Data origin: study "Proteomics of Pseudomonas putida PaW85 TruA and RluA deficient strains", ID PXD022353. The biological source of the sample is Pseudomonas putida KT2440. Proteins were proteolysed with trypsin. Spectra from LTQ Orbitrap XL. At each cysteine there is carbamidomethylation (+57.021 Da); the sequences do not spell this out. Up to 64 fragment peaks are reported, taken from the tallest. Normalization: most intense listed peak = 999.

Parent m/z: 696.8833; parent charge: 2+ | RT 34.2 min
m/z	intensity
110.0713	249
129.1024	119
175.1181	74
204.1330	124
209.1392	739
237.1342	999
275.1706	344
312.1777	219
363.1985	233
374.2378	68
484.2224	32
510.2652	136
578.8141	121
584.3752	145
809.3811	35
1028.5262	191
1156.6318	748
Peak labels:
y2 +GK	204.1330
y3 +A	275.1706
y4 +V	374.2378
y6 +PL	584.3752
y11	1028.5262
y12 +K	1156.6318
y12(2+)	578.8141
b2 +HV	237.1342
b8	809.3811
b10(2+) +PL	510.2652
y1-H2O	129.1024
a2	209.1392
imm H	110.0713
Best match: HVKGSDGQPLVAGK
Conf.: 90%
Monoisotopic mass: 1391.7521 Da
Error: -0.0 ppm
Cleavages seen: 6 of 13
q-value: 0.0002
Taxon: Pseudomonas putida